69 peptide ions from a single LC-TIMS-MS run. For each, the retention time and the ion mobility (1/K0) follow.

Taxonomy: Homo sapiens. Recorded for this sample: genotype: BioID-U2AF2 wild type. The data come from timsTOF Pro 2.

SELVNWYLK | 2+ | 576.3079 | 70.9 min | 0.940
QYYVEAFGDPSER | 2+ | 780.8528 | 60.8 min | 1.045
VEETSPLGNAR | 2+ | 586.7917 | 35.9 min | 0.926
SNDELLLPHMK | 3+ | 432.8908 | 57.2 min | 0.770
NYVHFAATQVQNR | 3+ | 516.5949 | 43.1 min | 0.857
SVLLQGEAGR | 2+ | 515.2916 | 40.6 min | 0.909
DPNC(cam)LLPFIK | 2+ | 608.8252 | 84.6 min | 0.891
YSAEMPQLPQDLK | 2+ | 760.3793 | 67.7 min | 1.035
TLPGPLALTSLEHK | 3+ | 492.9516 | 71.6 min | 0.851
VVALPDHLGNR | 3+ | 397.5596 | 48.2 min | 0.798
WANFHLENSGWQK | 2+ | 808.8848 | 60.5 min | 1.058
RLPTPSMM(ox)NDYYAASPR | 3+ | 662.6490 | 55.0 min | 0.951
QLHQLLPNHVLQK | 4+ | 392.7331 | 47.3 min | 0.780
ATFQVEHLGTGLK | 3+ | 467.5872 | 55.4 min | 0.791
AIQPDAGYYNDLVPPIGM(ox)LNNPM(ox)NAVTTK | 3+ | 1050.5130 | 87.2 min | 1.068
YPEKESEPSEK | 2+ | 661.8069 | 28.3 min | 0.957
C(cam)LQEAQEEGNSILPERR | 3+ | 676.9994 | 50.2 min | 0.940
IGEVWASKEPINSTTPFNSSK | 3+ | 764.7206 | 65.1 min | 0.930
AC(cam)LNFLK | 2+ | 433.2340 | 56.8 min | 0.830
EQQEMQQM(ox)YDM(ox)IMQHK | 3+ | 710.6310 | 52.3 min | 0.951
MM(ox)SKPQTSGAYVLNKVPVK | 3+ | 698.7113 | 48.2 min | 1.031
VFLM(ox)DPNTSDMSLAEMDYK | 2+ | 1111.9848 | 80.4 min | 1.247
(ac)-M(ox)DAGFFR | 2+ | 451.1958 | 63.0 min | 0.824
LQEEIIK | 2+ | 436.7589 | 41.7 min | 0.850
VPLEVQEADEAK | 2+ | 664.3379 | 46.4 min | 0.997
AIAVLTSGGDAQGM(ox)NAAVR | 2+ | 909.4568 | 54.1 min | 1.116
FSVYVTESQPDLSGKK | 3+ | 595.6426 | 57.2 min | 0.886
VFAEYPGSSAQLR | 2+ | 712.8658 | 56.0 min | 1.021
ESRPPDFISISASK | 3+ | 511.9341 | 56.7 min | 0.792
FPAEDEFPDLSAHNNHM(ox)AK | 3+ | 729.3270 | 56.0 min | 1.007
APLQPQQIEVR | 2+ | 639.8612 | 51.9 min | 1.012
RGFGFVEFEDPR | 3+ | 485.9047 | 67.3 min | 0.791
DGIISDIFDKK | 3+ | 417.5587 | 73.1 min | 0.745
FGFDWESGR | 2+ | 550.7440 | 68.0 min | 0.867
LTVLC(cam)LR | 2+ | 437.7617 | 60.5 min | 0.837
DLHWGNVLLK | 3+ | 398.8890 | 70.3 min | 0.740
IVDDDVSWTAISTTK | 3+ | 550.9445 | 68.6 min | 0.874
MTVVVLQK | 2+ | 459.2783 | 52.5 min | 0.841
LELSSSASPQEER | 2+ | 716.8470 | 40.3 min | 1.013
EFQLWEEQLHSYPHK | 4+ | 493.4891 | 62.6 min | 0.801
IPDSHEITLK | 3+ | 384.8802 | 42.5 min | 0.745
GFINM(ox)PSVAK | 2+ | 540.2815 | 46.9 min | 0.897
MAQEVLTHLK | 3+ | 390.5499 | 45.5 min | 0.743
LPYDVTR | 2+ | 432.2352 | 42.3 min | 0.822
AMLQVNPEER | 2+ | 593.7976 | 47.2 min | 0.928
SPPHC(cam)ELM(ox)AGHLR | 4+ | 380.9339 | 29.2 min | 0.751
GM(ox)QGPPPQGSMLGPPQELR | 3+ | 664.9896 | 60.0 min | 0.909
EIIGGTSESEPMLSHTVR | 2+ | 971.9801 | 56.6 min | 1.180
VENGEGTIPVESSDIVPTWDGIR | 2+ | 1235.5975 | 85.1 min | 1.324
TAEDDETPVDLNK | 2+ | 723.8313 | 43.5 min | 1.002
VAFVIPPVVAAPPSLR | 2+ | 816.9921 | 92.1 min | 1.080
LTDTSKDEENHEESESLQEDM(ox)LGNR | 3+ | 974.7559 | 39.7 min | 1.047
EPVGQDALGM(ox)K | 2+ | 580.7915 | 35.5 min | 0.940
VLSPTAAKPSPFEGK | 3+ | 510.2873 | 45.7 min | 0.902
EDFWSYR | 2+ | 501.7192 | 60.0 min | 0.848
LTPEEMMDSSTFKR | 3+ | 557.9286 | 60.7 min | 0.836
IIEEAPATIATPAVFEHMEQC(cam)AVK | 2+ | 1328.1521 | 82.6 min | 1.400
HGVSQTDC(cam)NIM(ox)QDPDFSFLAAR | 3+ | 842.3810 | 71.1 min | 0.958
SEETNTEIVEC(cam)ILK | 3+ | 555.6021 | 74.3 min | 0.830
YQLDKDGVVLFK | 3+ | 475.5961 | 64.0 min | 0.823
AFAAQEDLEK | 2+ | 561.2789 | 42.2 min | 0.931
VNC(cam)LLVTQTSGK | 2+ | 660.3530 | 47.5 min | 0.979
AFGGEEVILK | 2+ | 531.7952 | 58.6 min | 0.884
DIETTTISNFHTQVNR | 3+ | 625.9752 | 59.2 min | 0.927
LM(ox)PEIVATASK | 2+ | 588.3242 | 47.7 min | 0.949
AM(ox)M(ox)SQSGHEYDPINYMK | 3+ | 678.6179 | 52.8 min | 0.913
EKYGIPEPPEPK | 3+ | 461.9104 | 49.0 min | 0.847
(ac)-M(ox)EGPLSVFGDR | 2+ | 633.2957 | 82.1 min | 0.936
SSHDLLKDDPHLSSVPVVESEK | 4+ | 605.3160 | 57.2 min | 0.916